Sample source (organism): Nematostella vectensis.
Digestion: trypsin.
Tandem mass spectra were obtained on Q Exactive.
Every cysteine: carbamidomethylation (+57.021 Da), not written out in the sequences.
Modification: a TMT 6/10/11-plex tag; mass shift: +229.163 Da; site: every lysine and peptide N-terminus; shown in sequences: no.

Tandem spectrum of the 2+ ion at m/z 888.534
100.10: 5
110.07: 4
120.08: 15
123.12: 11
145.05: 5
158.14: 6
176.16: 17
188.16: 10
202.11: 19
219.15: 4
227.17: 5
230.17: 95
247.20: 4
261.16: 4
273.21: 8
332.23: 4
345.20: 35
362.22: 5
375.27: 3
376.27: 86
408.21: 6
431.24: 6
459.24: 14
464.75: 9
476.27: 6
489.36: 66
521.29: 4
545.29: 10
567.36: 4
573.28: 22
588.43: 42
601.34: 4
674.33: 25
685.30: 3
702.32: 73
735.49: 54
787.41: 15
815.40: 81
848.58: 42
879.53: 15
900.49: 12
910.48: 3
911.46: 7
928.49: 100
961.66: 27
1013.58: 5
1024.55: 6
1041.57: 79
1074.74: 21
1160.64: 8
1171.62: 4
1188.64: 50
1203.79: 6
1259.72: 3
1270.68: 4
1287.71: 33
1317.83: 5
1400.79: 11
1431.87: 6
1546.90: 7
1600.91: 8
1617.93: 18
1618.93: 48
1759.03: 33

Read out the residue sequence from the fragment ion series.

Precursor (2+) at m/z 888.534: neutral mass 1775.053 Da.

y series, C-terminal residue first, counted from water plus a proton (19.018):
y1 376.27: +357.25 = K(+229.16)
y2 489.36: +113.09 = L/I
y3 588.43: +99.07 = V
y4 735.49: +147.06 = F
y5 848.58: +113.09 = L/I
y6 961.66: +113.08 = L/I
y7 1074.74: +113.08 = L/I
y8 1203.79: +129.05 = E
y9 1317.83: +114.04 = N
y10 1431.87: +114.04 = N
Subtract the last y ion from the whole peptide (MH+): 344.19 = D with the terminal +229.16

b series, N-terminal end first, starting from the mass of a proton (1.007):
b1 345.20: +344.19 = D with the terminal +229.16
b2 459.24: +114.04 = N
b3 573.28: +114.04 = N
b4 702.32: +129.04 = E
b5 815.40: +113.08 = L/I
b6 928.49: +113.09 = L/I
b7 1041.57: +113.08 = L/I
b8 1188.64: +147.07 = F
b9 1287.71: +99.07 = V
b10 1400.79: +113.08 = L/I
Taking water and the last b ion from MH+ leaves 357.26 = K(+229.16)

This spectrum was matched to DNNELLLFVLK, which has a computed mass of 1775.060 Da. The steps do not tell L from I, so the letters chosen there are not shown by the ladders.

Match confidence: very strong, 99%
Fragment annotation: 376.27 is y1, 489.36 is y2, 588.43 is y3, 735.49 is y4, 848.58 is y5, 961.66 is y6, 1074.74 is y7, 1203.79 is y8, 1317.83 is y9, 1431.87 is y10, 345.20 is b1, 459.24 is b2, 573.28 is b3, 702.32 is b4, 815.40 is b5, 928.49 is b6, 1041.57 is b7, 1188.64 is b8, 1287.71 is b9, 1400.79 is b10, 685.30 is b4-NH3, 910.48 is b6-H2O, 911.46 is b6-NH3, 1024.55 is b7-NH3, 1171.62 is b8-NH3, 1270.68 is b9-NH3, 431.24 is a2, 545.29 is a3, 674.33 is a4, 787.41 is a5, 900.49 is a6, 1013.58 is a7, 1160.64 is a8, 1259.72 is a9, 879.53 is parent-H2O++, 227.17 is int(LL), 261.16 is int(LF), 120.08 is imm. F, 230.17 is tag ion